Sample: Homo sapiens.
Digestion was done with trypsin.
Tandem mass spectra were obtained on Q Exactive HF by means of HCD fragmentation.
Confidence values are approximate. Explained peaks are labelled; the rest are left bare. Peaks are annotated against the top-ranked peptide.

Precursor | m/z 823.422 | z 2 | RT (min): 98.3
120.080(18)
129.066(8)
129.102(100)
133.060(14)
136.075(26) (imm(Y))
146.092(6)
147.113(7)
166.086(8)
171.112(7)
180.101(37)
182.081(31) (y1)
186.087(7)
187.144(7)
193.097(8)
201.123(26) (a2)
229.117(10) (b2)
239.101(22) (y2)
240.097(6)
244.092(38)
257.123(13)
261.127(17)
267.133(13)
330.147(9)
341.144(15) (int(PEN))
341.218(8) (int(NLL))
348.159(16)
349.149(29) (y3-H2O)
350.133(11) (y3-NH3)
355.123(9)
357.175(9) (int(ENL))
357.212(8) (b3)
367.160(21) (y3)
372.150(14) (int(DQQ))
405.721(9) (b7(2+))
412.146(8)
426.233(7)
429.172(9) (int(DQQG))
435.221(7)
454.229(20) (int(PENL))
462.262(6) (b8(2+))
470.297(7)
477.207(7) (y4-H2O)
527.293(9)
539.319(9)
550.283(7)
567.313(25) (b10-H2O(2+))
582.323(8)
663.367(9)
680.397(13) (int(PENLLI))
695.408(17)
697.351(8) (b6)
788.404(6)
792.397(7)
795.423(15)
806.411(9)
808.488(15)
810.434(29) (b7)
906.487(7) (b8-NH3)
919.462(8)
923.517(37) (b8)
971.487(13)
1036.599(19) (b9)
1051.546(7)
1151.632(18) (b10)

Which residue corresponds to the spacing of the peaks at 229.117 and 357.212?
The difference is 128.095, which corresponds to lysine (K), residue mass 128.095.

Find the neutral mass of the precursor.
That works out to 1644.829 Da: (m/z − 1.00728) × 2.

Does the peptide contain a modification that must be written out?
Nope.

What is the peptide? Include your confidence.
  DLKPENLLIDQQGY (firm, 99%)

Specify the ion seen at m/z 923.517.
m/z 923.517 corresponds to b8, i.e. the first 8 residues (DLKPENLL), charge 1+.

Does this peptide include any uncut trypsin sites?
It has none.

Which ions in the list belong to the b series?
b2, b3, b6, b7, b8, b9 and b10.

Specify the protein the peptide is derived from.
cAMP-dependent protein kinase catalytic subunit alpha (PRKACA, P17612), residues 167 to 180 (other genes whose proteins hold it: 1).